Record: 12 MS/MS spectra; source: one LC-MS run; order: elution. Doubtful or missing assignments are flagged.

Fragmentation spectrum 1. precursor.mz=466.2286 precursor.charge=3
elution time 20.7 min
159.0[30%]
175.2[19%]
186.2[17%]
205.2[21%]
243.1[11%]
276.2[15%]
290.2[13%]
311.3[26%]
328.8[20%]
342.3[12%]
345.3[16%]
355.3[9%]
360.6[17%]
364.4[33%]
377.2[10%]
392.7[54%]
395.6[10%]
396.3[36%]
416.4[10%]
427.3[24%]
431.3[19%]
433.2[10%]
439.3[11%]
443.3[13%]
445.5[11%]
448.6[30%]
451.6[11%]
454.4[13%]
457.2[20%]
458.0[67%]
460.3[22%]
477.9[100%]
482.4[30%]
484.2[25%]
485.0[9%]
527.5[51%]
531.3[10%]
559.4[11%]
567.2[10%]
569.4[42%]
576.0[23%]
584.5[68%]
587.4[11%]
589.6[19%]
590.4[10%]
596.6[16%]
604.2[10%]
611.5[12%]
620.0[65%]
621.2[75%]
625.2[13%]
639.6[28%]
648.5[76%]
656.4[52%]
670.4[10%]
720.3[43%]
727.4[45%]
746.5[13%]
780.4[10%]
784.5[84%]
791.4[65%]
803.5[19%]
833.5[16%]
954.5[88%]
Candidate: TGANVYAVHH[+57.0215]DR, 0.50; or TGANVYAVH[+57.0215]HDR, 0.20; or anything else, 0.30
Too few site-determining ions to place the modification firmly.
Neutral mass: 1395.664 Da
Labelled peaks under the best match: y1 = 175.2, y2 = 290.2, y3 = 484.2, y4 = 621.2, y4++ = 311.3, y5 = 720.3, y6 = 791.4, y6++ = 396.3, y7 = 954.5, y7++ = 477.9, y8++ = 527.5, y9++ = 584.5, y10++ = 620.0, y11++ = 648.5, b2 = 159.0, b5 = 443.3, b9++ = 457.2, y4-NH3 = 604.2, precursor-H2O+++ = 460.3, y3 13C = 485.0

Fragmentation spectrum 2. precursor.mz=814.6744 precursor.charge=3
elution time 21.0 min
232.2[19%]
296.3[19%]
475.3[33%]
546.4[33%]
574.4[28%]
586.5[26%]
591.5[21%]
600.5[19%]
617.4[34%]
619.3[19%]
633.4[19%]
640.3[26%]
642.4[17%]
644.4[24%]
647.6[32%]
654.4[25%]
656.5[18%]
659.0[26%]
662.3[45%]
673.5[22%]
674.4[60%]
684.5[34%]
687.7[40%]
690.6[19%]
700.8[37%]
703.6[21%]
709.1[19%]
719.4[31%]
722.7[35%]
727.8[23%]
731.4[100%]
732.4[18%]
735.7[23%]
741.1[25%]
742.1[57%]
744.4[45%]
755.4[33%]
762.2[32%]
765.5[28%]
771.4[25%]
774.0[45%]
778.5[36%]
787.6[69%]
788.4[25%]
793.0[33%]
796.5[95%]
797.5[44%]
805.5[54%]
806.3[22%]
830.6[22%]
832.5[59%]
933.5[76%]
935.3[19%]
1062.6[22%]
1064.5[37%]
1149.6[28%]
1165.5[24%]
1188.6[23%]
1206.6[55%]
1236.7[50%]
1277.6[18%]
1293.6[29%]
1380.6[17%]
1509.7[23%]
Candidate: MRDGSN[+0.9840]GSEETAGSETTGGAAGADGR, 0.90
Mods: deamidation on N6 | Elemental formula: C91H148N32O45S | Neutral mass: 2441.001 Da
Labelled peaks: y2 = 232.2, y5 = 475.3, y6 = 546.4, y7 = 617.4, y8 = 674.4, y9 = 731.4, y10 = 832.5, y11 = 933.5, y12 = 1062.6, y13 = 1149.6, y14 = 1206.6, y15 = 1277.6, y25+++ = 771.4, b6 = 662.3, b7 = 719.4, b9 = 935.3, b10 = 1064.5, b11 = 1165.5, b12 = 1236.7, b13 = 1293.6, b13++ = 647.6, b14 = 1380.6, b15 = 1509.7, b15++ = 755.4, y14-H2O = 1188.6, b6-H2O = 644.4, y9 13C = 732.4

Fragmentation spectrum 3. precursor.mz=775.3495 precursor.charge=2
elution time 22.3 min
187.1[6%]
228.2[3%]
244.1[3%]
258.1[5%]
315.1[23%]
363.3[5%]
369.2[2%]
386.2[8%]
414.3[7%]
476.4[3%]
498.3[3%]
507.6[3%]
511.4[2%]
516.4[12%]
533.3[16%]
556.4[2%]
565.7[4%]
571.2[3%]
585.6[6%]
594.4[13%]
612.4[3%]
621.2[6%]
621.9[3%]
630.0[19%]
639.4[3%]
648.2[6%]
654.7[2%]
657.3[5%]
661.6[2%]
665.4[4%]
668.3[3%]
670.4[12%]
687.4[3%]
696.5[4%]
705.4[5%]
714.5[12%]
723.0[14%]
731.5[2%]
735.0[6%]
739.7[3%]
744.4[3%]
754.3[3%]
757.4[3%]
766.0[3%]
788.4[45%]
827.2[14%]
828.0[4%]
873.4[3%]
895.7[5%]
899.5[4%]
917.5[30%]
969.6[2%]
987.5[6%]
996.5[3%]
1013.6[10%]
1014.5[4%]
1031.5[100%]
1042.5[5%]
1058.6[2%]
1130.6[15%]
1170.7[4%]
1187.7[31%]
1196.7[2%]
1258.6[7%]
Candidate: none found
Neutral mass: 1548.684 Da

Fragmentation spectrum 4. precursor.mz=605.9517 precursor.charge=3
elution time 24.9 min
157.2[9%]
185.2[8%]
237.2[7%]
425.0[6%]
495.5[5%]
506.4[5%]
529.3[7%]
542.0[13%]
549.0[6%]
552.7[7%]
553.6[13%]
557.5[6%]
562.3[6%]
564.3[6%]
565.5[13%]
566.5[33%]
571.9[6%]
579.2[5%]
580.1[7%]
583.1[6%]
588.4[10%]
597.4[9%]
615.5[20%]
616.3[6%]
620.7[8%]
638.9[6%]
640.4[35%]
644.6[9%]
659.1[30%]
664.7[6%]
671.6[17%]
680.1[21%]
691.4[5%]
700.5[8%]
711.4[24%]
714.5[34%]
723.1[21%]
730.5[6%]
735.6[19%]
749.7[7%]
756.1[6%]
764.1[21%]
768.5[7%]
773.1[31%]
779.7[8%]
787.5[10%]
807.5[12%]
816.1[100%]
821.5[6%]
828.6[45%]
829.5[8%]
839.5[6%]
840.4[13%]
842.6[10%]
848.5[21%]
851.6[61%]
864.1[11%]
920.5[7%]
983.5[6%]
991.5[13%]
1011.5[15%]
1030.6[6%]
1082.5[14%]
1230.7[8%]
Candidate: LAGEQSFAYHAPC[+57.0215]HAR selected as M+1, 0.99
Mods: carbamidomethylation on C13 | Elemental formula: C79H115N25O23S | Neutral mass: 1814.833 Da (M+1 peak)
Labelled peaks: y5 = 640.4, y6 = 711.4, y7 = 848.5, y8 = 1011.5, y8++ = 506.4, y9 = 1082.5, y9++ = 542.0, y10++ = 615.5, y11++ = 659.1, y12++ = 723.1, y13++ = 787.5, y14++ = 816.1, y15++ = 851.6, b2 = 185.2, b10++ = 552.7, b11++ = 588.4, y15-H2O++ = 842.6, a2 or y1-H2O = 157.2

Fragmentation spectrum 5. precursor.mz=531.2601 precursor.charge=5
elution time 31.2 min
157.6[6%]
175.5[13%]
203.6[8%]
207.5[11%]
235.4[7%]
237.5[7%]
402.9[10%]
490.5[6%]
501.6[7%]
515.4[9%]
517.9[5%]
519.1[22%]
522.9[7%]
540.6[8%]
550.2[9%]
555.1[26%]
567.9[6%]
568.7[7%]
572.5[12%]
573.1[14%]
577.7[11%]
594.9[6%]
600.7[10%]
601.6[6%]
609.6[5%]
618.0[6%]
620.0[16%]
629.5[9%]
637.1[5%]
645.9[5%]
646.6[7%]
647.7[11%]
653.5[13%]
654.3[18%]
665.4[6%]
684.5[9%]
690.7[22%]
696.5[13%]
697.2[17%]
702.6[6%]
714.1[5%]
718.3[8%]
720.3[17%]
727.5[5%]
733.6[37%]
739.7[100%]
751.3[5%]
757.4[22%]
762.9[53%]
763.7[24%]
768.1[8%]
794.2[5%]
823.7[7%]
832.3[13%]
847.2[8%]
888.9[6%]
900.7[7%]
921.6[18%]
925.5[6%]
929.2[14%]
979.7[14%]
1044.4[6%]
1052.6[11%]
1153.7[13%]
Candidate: TTYAGAETGHQMLHTMYEQVVKR selected as M+1, 0.99
Mods: none | Elemental formula: C114H179N33O36S2 | Neutral mass: 2651.264 Da (M+1 peak)
Labelled peaks: y4 = 501.6, y5 = 629.5, y7 = 921.6, y8 = 1052.6, y9 = 1153.7, y10++ = 645.9, y11++ = 702.6, y12++ = 768.1, y13++ = 832.3, y13+++ = 555.1, y14++ = 900.7, y14+++ = 600.7, y15++ = 929.2, y15+++ = 620.0, y16++ = 979.7, y16+++ = 653.5, y17++ = 1044.4, y17+++ = 696.5, y18+++ = 720.3, y20+++ = 762.9, y9++ or b16+++ = 577.7

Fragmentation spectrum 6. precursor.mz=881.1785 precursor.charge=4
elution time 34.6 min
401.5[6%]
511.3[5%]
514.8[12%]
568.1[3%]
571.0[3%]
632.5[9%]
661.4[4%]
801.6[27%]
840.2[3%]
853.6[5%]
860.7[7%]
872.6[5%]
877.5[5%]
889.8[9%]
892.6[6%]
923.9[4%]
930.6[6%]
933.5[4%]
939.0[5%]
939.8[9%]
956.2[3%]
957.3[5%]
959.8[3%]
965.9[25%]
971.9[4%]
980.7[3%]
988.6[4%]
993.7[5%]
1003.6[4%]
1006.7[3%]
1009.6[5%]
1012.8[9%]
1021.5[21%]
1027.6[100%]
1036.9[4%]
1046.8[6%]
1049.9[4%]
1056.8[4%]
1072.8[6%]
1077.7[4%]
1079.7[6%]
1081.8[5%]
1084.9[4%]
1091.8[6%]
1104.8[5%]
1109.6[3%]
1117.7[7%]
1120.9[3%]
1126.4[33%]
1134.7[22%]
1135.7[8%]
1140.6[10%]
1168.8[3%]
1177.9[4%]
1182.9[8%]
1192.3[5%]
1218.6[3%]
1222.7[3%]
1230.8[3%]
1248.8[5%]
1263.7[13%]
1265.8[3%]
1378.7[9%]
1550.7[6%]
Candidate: MGRGETPYEIEN[+0.9840]GDKVVFSASIIPEPTNEGQR, 0.95
Mods: deamidation on N12 | Elemental formula: C151H237N41O54S | Neutral mass: 3520.685 Da
Labelled peaks: y7 = 801.6, y8 = 930.6, y9 = 1027.6, y10 = 1140.6, y10++ = 571.0, y20++ = 1072.8, b8 = 892.6, b9 = 1021.5, b9++ = 511.3, b10 = 1134.7, b11 = 1263.7, b12 = 1378.7, b14 = 1550.7, b16++ = 889.8, b17++ = 939.0, b18++ = 1012.8, b20++ = 1091.8, y9-H2O = 1009.6, b10-NH3 = 1117.7, b21-H2O++ = 1126.4, b11++ or b6 = 632.5, b10 13C = 1135.7

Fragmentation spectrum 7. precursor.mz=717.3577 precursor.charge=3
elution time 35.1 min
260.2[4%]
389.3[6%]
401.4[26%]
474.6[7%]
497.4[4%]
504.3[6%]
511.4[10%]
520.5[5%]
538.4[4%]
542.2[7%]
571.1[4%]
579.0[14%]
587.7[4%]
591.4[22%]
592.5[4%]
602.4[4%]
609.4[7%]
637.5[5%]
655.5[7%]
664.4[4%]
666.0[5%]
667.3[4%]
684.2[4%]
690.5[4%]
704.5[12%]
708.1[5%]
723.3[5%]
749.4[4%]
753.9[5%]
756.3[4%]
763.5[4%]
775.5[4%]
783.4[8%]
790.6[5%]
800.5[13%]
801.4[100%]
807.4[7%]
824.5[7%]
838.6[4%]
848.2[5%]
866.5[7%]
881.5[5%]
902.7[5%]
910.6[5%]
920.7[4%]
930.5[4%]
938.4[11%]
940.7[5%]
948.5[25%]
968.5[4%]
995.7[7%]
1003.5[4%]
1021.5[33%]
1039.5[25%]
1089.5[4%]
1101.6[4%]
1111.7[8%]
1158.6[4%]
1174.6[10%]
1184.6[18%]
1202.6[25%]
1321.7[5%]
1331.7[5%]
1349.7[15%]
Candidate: LTWHAGGTGGTYFPLSN[+0.9840]EIK, 0.98
Mods: deamidation on N17 | Elemental formula: C99H144N24O30 | Neutral mass: 2149.051 Da
Labelled peaks: y2 = 260.2, y3 = 389.3, y4 = 504.3, y5 = 591.4, y6 = 704.5, y7 = 801.4, y8 = 948.5, y9 = 1111.7, y18++ = 968.5, b4 = 538.4, b5 = 609.4, b8 = 824.5, b10 = 938.4, b11 = 1039.5, b12 = 1202.6, b13 = 1349.7, y8-H2O = 930.5, b11-H2O = 1021.5, b11-H2O++ = 511.4, b12-H2O = 1184.6, b13-H2O = 1331.7, a12 = 1174.6, y7++ or b3 = 401.4, y5 13C = 592.5

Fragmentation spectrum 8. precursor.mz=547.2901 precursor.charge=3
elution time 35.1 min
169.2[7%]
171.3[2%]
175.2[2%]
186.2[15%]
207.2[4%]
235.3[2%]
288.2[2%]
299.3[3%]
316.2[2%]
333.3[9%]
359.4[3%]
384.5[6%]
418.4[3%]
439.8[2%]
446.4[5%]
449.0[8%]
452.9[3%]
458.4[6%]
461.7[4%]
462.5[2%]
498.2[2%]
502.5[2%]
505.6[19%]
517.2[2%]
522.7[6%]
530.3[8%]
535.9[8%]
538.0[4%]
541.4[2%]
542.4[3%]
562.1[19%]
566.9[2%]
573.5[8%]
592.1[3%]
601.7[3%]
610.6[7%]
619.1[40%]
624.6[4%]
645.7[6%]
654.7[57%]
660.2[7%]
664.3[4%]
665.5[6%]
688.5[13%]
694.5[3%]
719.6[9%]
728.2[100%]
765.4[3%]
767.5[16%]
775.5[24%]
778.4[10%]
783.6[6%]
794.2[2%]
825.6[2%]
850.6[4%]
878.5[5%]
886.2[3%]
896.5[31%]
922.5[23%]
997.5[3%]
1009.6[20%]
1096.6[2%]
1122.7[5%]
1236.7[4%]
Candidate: GQFANLIEH[+57.0215]DVLAR, 0.70; or anything else, 0.30
Neutral mass: 1638.848 Da
Labelled peaks: y1 = 175.2, y3 = 359.4, y4 = 458.4, y5 = 573.5, y6 = 767.5, y7 = 896.5, y7++ = 449.0, y8 = 1009.6, y8++ = 505.6, y9 = 1122.7, y9++ = 562.1, y10 = 1236.7, y10++ = 619.1, y11++ = 654.7, y12++ = 728.2, b2 = 186.2, b3 = 333.3, b10++ = 592.1, y7-H2O = 878.5, b2-NH3 = 169.2

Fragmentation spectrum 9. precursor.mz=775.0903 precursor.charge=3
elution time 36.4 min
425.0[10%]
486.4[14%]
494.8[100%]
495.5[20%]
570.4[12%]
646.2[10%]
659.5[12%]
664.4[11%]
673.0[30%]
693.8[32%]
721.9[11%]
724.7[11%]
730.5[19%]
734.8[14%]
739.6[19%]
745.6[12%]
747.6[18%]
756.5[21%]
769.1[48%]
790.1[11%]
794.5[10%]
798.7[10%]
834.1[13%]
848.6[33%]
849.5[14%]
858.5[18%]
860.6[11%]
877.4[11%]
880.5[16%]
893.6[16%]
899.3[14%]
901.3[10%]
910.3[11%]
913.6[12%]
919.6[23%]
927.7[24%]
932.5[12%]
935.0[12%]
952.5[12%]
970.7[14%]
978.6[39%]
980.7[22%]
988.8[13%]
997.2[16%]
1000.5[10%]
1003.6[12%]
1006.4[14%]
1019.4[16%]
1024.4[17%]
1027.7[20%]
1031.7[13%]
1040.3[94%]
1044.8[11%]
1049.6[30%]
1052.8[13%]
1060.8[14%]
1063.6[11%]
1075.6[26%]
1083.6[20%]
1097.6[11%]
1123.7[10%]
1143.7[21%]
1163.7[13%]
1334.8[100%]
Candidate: SRPQGPLLEALGDLGVRAESTR selected as M+1, 0.99
Mods: none | Elemental formula: C98H168N32O33 | Neutral mass: 2322.249 Da (M+1 peak)
Labelled peaks: y9 = 988.8, y9++ = 494.8, y13++ = 673.0, y17++ = 899.3, y18++ = 927.7, y20++ = 1040.3, y20+++ = 693.8, b9 = 978.6, b10 = 1049.6, b13 = 1334.8, b14++ = 724.7, b17++ = 880.5, b19++ = 980.7, b20++ = 1024.4, y8-NH3 = 858.5, y9-H2O = 970.7, precursor-H2O+++ = 769.1

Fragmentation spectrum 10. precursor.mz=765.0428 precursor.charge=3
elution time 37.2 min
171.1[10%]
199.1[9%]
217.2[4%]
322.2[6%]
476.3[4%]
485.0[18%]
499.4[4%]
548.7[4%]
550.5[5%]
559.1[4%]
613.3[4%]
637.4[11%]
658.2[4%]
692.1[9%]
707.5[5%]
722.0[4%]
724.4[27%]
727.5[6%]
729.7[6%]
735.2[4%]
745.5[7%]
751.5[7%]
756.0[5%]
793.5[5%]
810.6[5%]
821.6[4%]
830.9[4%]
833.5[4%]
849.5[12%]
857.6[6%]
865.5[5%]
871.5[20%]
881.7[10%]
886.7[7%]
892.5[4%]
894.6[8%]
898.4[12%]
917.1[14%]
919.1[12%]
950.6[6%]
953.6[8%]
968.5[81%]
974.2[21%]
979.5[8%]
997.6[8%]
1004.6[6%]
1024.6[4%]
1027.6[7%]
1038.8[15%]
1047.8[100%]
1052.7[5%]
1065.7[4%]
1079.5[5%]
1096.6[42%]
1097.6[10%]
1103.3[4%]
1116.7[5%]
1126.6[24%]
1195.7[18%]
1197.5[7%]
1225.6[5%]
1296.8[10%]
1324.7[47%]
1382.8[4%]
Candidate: VVFNAMRYDVEPFSSVEFR selected as M+1, 0.99
Mods: none | Elemental formula: C105H154N26O30S | Neutral mass: 2292.107 Da (M+1 peak)
Labelled peaks: y2 = 322.2, y4 = 550.5, y5 = 637.4, y6 = 724.4, y7 = 871.5, y8 = 968.5, y8++ = 485.0, y14++ = 881.7, y15++ = 917.1, y16++ = 974.2, y17++ = 1047.8, b2 = 199.1, b9 = 1096.6, b10 = 1195.7, b11 = 1324.7, y8-H2O = 950.6, y17-H2O++ = 1038.8, a2 = 171.1

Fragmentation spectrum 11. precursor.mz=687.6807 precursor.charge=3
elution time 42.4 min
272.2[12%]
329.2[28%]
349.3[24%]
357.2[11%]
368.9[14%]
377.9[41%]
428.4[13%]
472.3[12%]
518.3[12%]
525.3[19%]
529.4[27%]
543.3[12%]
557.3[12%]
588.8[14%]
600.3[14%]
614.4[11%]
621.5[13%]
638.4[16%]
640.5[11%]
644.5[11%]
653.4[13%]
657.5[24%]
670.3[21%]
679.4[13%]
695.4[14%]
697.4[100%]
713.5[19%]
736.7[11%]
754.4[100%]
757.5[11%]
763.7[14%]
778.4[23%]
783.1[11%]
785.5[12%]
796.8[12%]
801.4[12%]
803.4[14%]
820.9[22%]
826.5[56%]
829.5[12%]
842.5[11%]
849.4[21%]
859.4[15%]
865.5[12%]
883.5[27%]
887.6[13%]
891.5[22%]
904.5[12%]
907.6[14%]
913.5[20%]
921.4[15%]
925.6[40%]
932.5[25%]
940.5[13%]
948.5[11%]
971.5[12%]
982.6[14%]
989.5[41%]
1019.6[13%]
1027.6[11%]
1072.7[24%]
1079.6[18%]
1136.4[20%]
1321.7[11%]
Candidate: [+57.0215]-EGGLEGLFEFVEPQTVPR, 0.35; or EGGLEGLFE[+57.0215]FVEPQTVPR, 0.15; or EGGLE[+57.0215]GLFEFVEPQTVPR, 0.15; or E[+57.0215]GGLEGLFEFVEPQTVPR, 0.05; or anything else, 0.30
Too few site-determining ions to place the modification firmly.
Neutral mass: 2060.020 Da
Labelled peaks under the best match: y2 = 272.2, y4 = 472.3, y6 = 697.4, y6++ = 349.3, y7 = 826.5, y8 = 925.6, y9 = 1072.7, b5 = 543.3, b6 = 600.3, b7 = 713.5, b9 = 989.5, b5-H2O = 525.3, b7-H2O = 695.4, b8-H2O = 842.5, b9-H2O = 971.5

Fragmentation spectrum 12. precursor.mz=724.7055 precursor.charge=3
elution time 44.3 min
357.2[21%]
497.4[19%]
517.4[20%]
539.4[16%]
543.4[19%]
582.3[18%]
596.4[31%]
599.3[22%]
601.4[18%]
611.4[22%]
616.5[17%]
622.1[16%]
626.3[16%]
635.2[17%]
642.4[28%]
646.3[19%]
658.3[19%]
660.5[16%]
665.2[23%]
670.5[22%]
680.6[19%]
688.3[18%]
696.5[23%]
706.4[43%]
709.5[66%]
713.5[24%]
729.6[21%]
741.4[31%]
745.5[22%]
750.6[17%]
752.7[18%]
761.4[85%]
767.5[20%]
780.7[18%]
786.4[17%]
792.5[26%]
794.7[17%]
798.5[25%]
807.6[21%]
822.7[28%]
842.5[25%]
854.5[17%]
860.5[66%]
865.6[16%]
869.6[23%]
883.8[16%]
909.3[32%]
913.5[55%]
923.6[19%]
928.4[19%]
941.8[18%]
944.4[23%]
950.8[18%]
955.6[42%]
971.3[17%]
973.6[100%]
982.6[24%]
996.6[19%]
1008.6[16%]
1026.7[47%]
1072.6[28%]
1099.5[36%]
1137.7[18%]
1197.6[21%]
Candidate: ITAAIEAGADWVLVDEADVGR selected as M+1, 0.99
Mods: none | Elemental formula: C95H151N25O33 | Neutral mass: 2171.095 Da (M+1 peak)
Labelled peaks: y5 = 517.4, y6 = 646.3, y7 = 761.4, y8 = 860.5, y9 = 973.6, y10 = 1072.6, b4 = 357.2, b6 = 599.3, b7 = 670.5, b9 = 798.5, b10 = 913.5, b11 = 1099.5, b14++ = 706.4, b8-H2O = 709.5, b17-H2O++ = 854.5, a7 = 642.4, y8-H2O or y16-H2O++ = 842.5

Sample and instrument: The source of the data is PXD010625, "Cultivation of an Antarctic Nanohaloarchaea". The sample: run type: fraction series; organism: Candidatus Nanohaloarchaeum antarcticus with Halorubrum lacusprofundi (enrichment co-culture); material: cells (whole cell protein extract); extract: SDS-PAGE gel slice, in-gel trypsin digest; fraction: gel slice 52-95 kDa. Enzyme used for proteolysis: trypsin. The instrument in this experiment was Orbitrap Fusion Lumos. Fragment masses are of low resolution, good to about 0.5 m/z.